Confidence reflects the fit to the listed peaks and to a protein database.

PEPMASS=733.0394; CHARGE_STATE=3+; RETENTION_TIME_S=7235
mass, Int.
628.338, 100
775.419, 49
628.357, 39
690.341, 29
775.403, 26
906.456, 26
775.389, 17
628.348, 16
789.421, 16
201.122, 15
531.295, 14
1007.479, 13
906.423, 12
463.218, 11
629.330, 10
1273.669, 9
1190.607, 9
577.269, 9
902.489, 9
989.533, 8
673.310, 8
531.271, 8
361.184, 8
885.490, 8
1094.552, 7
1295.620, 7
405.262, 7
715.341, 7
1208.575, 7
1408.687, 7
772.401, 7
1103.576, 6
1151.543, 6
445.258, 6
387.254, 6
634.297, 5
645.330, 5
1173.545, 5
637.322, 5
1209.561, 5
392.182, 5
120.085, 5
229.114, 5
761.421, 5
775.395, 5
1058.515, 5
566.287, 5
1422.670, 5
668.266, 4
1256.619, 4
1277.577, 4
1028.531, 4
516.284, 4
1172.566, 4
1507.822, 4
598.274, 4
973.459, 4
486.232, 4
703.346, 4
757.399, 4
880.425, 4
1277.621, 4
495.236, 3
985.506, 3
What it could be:
1. DLYANIVLSGGSTMFPGIADR | 99%
Chemical formula: C97H153N25O31S
Calculated monoisotopic mass: 2196.0885 Da
Mass error: +3.6 ppm
Intensity explained: 56%
Bonds covered: 16 of 20
Explained peaks: 361.184 y3; 531.295 y5; 628.338 y6; 775.403 y7; 906.456 y8; 1007.479 y9; 1151.543 y11; 1208.575 y12; 1295.620 y13; 1408.687 y14; 229.114 b2; 392.182 b3; 463.218 b4; 577.269 b5; 690.341 b6; 789.421 b7; 902.489 b8; 989.533 b9; 1103.576 b11; 1190.607 b12; 1422.670 b14; 757.399 y7-H2O; 1277.577 y13-H2O; 673.310 b6-NH3; 772.401 b7-NH3; 1028.531 b10-H2O; 201.122 a2; 761.421 a7

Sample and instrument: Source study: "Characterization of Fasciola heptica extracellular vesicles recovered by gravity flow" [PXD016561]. Species of origin: Fasciola hepatica. Conditions of this sample: material: extracellular vesicles from excretory-secretory products; time: adult stage, 5 h culture; extract: gravity flow dialysis isolation. Digestion was done with trypsin.